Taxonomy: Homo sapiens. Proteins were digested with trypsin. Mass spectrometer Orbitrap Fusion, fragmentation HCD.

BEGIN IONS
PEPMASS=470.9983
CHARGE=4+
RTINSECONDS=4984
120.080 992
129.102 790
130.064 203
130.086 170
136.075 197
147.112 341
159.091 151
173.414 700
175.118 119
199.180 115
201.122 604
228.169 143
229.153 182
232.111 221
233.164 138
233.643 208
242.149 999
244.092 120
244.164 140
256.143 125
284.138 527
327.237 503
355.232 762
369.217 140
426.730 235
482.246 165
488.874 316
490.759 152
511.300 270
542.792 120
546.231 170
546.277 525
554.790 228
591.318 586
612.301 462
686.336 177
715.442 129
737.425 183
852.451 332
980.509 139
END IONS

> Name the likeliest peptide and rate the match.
{"KVPWFDQQN(deam)GRTYLK": 0.99}

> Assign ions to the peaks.
* 147.112 = y(1)
* 737.425 = y(6)
* 369.217 = y(6)^2
* 852.451 = y(7)
* 426.730 = y(7)^2
* 980.509 = y(8)
* 490.759 = y(8)^2
* 554.790 = y(9)^2
* 612.301 = y(10)^2
* 228.169 = b(2)
* 511.300 = b(4)
* 129.102 = y(1)-18
* 130.086 = y(1)-17
* 482.246 = y(8)-17^2
* 546.277 = y(9)-17^2
* 546.231 = PWFD internal
* 120.080 = immonium F
* 136.075 = immonium Y
* 159.091 = immonium W

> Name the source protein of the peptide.
Histone H1.10 (H1-10, Q92522), residues 76 to 90.